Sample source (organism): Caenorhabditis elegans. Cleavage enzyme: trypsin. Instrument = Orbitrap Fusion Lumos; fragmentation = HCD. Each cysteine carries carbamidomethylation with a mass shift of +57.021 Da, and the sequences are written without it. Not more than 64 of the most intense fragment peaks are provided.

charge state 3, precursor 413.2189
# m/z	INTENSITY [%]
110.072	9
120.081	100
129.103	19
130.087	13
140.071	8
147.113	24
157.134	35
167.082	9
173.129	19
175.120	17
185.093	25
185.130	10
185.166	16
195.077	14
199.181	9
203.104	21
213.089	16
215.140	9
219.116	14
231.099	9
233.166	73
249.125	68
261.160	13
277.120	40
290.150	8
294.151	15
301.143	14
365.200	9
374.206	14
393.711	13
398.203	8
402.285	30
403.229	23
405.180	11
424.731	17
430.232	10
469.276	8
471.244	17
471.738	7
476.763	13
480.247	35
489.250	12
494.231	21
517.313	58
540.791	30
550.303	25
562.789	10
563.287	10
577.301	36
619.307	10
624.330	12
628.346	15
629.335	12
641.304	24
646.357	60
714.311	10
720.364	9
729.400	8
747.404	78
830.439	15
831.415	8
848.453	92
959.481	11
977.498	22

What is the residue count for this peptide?
Residue count: 10.

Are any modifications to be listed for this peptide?
None.

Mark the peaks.
y1 at 147.113, y3 at 402.285, y4 at 517.313, y5 at 646.357, y6 at 747.404, y6^2 at 374.206, y7 at 848.453, y7^2 at 424.731, y8 at 977.498, y8^2 at 489.250, y9^2 at 562.789, b2 at 261.160, y1-H2O at 129.103, y1-NH3 at 130.087, y5-H2O at 628.346, y5-NH3 at 629.335, y6-H2O at 729.400, y6-H2O^2 at 365.200, y7-H2O at 830.439, y8-H2O at 959.481, y8-H2O^2 at 480.247, a2 at 233.166, internal-TT-H2O at 185.093, internal-TT at 203.104, internal-ET-H2O at 213.089, internal-ET at 231.099, internal-FE-CO at 249.125, internal-FE at 277.120, imm. F at 120.081, y9^2 13C at 563.287

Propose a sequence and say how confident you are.
LFETTEDRVK (prob. 0.99)

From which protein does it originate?
Delta(12) fatty acid desaturase fat-2 (fat-2, G5EGA5), residues 195 to 204.

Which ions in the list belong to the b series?
b2.